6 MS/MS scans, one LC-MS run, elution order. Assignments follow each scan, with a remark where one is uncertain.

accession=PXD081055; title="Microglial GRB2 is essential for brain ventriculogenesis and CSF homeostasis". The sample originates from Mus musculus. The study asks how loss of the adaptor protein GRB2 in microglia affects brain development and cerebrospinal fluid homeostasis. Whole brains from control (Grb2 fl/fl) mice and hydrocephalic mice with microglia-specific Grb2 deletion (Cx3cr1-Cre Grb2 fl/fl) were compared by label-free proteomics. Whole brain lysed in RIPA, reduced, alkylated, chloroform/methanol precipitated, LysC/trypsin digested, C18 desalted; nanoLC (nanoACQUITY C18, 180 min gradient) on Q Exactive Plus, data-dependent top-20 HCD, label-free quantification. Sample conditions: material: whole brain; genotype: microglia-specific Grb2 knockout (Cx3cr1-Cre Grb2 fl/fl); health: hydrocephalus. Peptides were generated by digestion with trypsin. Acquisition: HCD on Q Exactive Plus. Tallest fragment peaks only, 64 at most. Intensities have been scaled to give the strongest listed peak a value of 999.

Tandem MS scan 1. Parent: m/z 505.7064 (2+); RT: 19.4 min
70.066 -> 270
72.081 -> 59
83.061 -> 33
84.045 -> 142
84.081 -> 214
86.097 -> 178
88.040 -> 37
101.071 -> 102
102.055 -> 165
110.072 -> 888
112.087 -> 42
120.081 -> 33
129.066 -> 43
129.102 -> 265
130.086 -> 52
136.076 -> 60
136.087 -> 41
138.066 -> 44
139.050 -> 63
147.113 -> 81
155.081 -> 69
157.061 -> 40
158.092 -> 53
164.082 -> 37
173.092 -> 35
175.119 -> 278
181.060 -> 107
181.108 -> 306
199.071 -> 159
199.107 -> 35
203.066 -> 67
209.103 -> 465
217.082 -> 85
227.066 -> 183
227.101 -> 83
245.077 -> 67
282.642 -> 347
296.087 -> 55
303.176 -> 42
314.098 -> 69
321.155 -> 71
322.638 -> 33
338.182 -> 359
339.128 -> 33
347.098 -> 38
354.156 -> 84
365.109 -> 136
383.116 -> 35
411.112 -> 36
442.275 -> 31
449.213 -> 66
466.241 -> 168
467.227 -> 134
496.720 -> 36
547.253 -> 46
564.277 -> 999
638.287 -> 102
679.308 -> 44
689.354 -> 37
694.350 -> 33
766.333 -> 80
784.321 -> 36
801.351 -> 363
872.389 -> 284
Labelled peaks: 175.12 y1 +R, 338.18 y2 +Y, 467.23 y3 +E, 564.28 y4 +P, 282.64 y4^2, 679.31 y5 +D, 766.33 y6 +S, 245.08 b2 +ED, 158.09 y1-NH3, 321.16 y2-NH3, 449.21 y3-H2O, 547.25 y4-NH3, 227.07 b2-H2O, 314.10 b3-H2O, 102.06 a1, 217.08 a2, 70.07 P immonium, 84.05 E-H2O immonium, 88.04 D immonium, 112.09 R-NH3 immonium, 136.08 Y immonium
Assignment: EDSDPEYR
ID confidence: very high, 99%
Likely also present: HAYGDQYR, charge 2, m/z 505.23; its peaks: 209.10 b2, 466.24 y3, 638.29 y5, 801.35 y6, 872.39 y7

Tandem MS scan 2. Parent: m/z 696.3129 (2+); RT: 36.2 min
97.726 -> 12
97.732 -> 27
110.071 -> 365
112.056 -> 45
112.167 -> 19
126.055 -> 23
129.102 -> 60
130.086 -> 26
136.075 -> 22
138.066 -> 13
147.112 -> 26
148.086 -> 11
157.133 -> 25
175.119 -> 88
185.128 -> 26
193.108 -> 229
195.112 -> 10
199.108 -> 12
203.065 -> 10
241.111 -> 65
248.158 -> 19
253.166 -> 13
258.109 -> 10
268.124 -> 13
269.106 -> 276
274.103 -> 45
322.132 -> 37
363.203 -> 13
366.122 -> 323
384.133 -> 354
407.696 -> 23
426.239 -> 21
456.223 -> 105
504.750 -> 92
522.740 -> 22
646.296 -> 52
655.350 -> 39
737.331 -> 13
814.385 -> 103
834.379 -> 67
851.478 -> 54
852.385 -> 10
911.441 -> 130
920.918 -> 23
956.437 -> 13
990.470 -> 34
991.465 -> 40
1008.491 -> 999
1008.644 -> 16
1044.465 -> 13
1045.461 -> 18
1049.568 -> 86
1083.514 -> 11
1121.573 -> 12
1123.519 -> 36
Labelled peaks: 175.12 y1 +R, 646.30 y5, 814.39 y7 +PA, 407.70 y7^2, 911.44 y8 +P, 456.22 y8^2, 1008.49 y9 +P, 504.75 y9^2, 1123.52 y10 +D, 269.11 b2 +HM, 384.13 b3 +D, 991.47 y9-NH3, 366.12 b3-H2O, 241.11 a2, 195.11 int. PP, 363.20 int. PPPA, 110.07 H immonium
Assignment: HMDPPPAPMQDR
ID confidence: very high, 99%

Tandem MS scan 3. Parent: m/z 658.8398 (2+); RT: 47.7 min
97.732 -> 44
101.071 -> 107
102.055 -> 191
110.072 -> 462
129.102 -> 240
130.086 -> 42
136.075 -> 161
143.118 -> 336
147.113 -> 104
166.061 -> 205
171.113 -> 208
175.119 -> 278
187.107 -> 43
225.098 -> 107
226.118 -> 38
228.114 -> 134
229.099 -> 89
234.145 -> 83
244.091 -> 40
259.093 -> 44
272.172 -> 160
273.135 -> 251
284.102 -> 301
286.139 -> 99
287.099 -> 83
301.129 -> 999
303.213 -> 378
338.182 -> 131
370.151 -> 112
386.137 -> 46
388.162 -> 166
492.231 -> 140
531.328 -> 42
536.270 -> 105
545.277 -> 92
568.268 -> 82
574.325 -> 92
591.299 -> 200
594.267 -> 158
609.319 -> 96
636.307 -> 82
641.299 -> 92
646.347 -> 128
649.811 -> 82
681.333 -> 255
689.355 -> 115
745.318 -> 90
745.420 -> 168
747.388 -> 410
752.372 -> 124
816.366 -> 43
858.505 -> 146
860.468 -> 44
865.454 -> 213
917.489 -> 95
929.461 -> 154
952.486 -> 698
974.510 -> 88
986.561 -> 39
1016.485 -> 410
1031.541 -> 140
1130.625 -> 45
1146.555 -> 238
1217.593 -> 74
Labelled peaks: 147.11 y1 +K, 303.21 y2 +R, 531.33 y4 +DL, 646.35 y5 +D, 745.42 y6 +V, 129.10 y1-H2O, 130.09 y1-NH3, 102.06 E immonium
Assignment: GTINGEVDDLRK
ID confidence: moderate, 65%
Close rivals: GITNGEVDDLRK - very low, 5%; none of these - very low, 30%

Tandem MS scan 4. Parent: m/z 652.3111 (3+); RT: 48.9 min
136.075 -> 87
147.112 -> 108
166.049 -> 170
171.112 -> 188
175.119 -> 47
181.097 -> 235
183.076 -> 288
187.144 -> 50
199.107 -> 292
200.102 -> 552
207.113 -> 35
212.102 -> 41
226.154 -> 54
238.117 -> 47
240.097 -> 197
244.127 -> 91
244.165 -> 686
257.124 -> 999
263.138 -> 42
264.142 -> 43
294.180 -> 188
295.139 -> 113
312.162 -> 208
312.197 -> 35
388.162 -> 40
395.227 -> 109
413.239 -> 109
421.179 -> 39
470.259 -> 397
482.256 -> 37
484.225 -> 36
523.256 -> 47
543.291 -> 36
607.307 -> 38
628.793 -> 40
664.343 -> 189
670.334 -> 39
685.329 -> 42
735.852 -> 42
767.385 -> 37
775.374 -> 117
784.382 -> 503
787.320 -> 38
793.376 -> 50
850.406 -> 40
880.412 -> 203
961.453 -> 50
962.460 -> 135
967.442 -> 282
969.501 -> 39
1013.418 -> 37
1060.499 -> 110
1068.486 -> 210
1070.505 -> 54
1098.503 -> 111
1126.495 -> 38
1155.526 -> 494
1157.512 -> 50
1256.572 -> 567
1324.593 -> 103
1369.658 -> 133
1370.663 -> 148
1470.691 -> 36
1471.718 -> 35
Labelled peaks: 147.11 y1 +K, 244.17 y2 +P, 470.26 y4 +PE, 664.34 y6 +GH, 793.38 y7 +E, 880.41 y8 +S, 967.44 y9 +S, 484.23 y9^2, 1068.49 y10 +T, 1155.53 y11 +S, 1256.57 y12 +T, 628.79 y12^2, 1369.66 y13 +L, 685.33 y13^2, 1470.69 y14 +T, 735.85 y14^2, 784.38 y15^2 +P, 200.10 b2 +AQ, 257.12 b3 +G, 388.16 b4 +M, 226.15 y2-H2O, 775.37 y7-H2O, 183.08 b2-NH3, 240.10 b3-NH3, 171.11 int. PT-CO, 181.10 int. PT-H2O, 199.11 int. PT, 413.24 int. PTLT, 421.18 int. EGHP, 1370.66 y13 M+1
Assignment: AQGMPTLTSTSSEGHPEPK
ID confidence: very high, 99%

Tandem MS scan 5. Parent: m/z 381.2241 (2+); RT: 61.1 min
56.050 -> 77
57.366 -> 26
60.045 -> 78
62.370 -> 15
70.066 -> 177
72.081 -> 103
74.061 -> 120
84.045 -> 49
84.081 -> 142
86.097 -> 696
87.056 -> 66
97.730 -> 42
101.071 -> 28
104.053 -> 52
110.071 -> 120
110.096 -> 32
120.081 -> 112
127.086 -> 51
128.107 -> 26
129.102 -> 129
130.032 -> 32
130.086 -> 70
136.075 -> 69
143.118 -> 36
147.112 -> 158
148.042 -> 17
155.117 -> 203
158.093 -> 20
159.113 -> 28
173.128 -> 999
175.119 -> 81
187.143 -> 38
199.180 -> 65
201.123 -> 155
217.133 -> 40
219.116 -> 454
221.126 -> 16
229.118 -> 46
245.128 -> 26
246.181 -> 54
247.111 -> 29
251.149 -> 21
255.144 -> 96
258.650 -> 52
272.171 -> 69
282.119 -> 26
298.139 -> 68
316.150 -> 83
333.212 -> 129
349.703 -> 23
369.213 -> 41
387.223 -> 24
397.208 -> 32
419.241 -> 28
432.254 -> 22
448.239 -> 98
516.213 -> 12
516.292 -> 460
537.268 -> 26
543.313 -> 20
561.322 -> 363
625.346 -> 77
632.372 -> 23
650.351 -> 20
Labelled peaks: 147.11 y1 +K, 246.18 y2 +V, 333.21 y3 +S, 448.24 y4 +D, 561.32 y5 +L, 201.12 b2 +SL, 129.10 y1-H2O, 130.09 y1-NH3, 543.31 y5-H2O, 60.05 a1, 173.13 a2, 229.12 int. LD, 298.14 int. LDS-H2O, 316.15 int. LDS, 72.08 V immonium, 84.08 K-NH3 immonium, 86.10 L/I immonium
Assignment: SLLDSVK
ID confidence: very high, 99%

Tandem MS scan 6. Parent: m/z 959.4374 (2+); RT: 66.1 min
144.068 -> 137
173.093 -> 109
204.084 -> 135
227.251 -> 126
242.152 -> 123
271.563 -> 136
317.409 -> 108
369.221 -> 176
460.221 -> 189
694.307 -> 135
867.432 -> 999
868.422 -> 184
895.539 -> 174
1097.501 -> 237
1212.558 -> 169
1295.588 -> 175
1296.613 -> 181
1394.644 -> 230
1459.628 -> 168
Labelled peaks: 369.22 y3 +PPR, 867.43 y8, 1097.50 y10 +TE, 1212.56 y11 +D, 460.22 b4, 1295.59 y12-CH4SO, 1394.64 y13-CH4SO
Assignment: MSLQVM[Oxidation]DTEPEGQSPPR
ID confidence: high, 85%
Close rivals: none of these - very low, 15%